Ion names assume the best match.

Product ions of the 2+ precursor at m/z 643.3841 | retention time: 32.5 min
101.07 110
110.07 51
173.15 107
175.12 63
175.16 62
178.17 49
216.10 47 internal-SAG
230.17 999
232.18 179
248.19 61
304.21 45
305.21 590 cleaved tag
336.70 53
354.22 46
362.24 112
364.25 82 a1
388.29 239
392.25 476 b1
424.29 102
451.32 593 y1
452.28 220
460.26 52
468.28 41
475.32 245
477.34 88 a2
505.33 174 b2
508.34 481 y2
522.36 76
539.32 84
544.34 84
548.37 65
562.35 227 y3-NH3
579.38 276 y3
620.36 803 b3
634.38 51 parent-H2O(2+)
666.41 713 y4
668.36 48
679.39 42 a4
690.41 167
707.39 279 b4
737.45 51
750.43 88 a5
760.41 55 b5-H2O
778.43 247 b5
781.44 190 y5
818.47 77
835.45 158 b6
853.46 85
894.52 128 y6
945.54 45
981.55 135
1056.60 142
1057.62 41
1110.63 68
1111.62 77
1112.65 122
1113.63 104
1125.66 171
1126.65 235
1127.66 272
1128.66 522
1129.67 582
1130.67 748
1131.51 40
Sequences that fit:
1. [+304.2071]-SLDSAGK[+304.2071] (near certain)
Formula: C43[13C]14H98N10[15N]4O18
Calculated mass: 1284.7535 Da
Intensity explained: 46%
Backbone bonds with an ion: 6 of 6

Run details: Sample organism: Arabidopsis thaliana. Conditions of this sample: material: seedlings; medium: MS solid medium. Cleaved with trypsin. These are HCD spectra acquired on Q Exactive HF.